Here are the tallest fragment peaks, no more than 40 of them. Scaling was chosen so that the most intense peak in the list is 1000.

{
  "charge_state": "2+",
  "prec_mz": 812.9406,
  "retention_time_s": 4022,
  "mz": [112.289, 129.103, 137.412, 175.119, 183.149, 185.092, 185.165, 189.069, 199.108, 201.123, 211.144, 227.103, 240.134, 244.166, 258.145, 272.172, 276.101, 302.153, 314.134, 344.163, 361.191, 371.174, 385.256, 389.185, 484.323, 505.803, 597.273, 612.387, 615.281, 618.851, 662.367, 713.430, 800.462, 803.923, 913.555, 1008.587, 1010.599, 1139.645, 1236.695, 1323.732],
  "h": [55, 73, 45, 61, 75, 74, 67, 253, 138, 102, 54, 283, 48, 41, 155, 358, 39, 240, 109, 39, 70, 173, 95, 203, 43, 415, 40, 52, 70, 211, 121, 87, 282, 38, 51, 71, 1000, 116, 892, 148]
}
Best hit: MGLSPEPISTQVIPR
P(correct): 99%
Also possible: nothing close
Formula: C71H121N19O22S | Calculated monoisotopic mass: 1623.8654 Da | Precursor error: +0.8 ppm | Bonds covered: 13 of 14 | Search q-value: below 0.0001 | Species: Paracoccus denitrificans | Precursor neutral mass: 1623.867 Da | Residues the ladder does not order: M1-G2
Marked peaks: 175.119 -> y1, 183.149 -> internal-PI-CO, 185.092 -> internal-SP, 189.069 -> b2, 199.108 -> internal-PE-CO, 201.123 -> internal-LS, 211.144 -> internal-PI, 227.103 -> internal-PE, 240.134 -> internal-GLS-H2O, 258.145 -> internal-GLS, 272.172 -> y2, 302.153 -> b3, 314.134 -> internal-SPE, 361.191 -> a4, 371.174 -> b4-H2O, 385.256 -> y3, 389.185 -> b4, 484.323 -> y4, 505.803 -> y9(2+), 597.273 -> b6-H2O, 612.387 -> y5, 615.281 -> b6, 618.851 -> y11(2+), 662.367 -> y12(2+), 713.430 -> y6, 800.462 -> y7, 913.555 -> y8, 1010.599 -> y9, 1139.645 -> y10, 1236.695 -> y11, 1323.732 -> y12

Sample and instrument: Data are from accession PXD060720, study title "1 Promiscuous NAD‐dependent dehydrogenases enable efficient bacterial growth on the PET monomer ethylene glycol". The sample analysed here came from Paracoccus denitrificans SD1. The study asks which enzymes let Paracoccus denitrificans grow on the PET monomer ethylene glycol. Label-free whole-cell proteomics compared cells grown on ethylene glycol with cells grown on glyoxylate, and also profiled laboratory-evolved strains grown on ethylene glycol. The sample: material: cells. For digestion, trypsin was used. MS/MS on Orbitrap Exploris 480, fragmentation by HCD.